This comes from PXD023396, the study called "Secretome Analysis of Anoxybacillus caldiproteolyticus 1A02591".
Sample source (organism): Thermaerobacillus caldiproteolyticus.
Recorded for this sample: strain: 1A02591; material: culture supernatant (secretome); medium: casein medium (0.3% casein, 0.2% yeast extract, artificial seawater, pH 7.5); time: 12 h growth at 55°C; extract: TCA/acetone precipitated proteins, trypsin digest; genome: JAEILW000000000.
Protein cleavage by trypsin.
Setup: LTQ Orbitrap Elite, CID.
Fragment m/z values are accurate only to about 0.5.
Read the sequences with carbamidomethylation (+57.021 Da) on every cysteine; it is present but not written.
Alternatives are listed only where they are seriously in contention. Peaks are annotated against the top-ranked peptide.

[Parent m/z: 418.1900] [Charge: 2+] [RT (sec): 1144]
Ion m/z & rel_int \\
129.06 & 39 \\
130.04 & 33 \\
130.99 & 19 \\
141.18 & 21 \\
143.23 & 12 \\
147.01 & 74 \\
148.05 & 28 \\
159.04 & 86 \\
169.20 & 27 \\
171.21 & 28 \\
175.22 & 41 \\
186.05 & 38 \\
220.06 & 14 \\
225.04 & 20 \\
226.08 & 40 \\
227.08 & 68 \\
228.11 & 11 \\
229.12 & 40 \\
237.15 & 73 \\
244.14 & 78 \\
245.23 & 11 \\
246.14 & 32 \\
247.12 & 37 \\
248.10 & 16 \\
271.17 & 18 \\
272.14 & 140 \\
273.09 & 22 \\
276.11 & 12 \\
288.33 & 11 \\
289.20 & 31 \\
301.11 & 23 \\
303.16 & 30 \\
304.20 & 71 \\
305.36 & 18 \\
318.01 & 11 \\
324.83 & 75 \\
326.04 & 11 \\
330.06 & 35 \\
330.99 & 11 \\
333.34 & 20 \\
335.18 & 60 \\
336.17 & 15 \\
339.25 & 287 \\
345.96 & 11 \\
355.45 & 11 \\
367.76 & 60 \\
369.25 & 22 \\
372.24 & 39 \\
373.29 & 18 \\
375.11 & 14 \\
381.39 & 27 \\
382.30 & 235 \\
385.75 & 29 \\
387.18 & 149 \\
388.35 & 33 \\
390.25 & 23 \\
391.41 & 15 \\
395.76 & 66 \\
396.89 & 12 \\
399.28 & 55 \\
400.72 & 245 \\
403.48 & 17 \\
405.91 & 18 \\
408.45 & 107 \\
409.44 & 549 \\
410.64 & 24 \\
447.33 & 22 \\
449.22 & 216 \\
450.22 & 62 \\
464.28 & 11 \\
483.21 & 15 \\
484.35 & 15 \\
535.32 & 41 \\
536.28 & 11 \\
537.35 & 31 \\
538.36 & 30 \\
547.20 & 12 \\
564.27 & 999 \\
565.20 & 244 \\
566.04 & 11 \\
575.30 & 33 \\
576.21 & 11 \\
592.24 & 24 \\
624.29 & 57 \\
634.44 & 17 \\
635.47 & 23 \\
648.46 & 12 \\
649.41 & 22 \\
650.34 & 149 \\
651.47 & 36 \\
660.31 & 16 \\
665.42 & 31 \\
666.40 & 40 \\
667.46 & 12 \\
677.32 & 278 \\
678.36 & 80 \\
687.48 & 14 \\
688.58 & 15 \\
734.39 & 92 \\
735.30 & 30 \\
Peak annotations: 175.22 is y(1) +R, 335.18 is y(2) +C, 449.22 is y(3) +N, 564.27 is y(4) +D, 677.32 is y(5) +I, 339.25 is y(5)++, 734.39 is y(6) +G, 159.04 is b(2) +TG, 272.14 is b(3) +I, 387.18 is b(4) +D, 141.18 is b(2)-H2O, 369.25 is b(4)-H2O, 244.14 is a(3), 409.44 is parent-H2O++, 388.35 is b(4) isotope, 450.22 is y(3) isotope, 565.20 is y(4) isotope, 678.36 is y(5) isotope, 735.30 is y(6) isotope
What it could be: {"TGIDNCR": "confident, 99%"}
Explained intensity: 55%
Cleavages seen: 6 of 6
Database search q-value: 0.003
Protein: 3-hydroxyacyl-[acyl-carrier-protein] dehydratase FabZ (fabZ, A0A7V9Z5N6)
Location: 86-92
Observed mass: 834.365 Da
Cleavage: one end was not made by the enzyme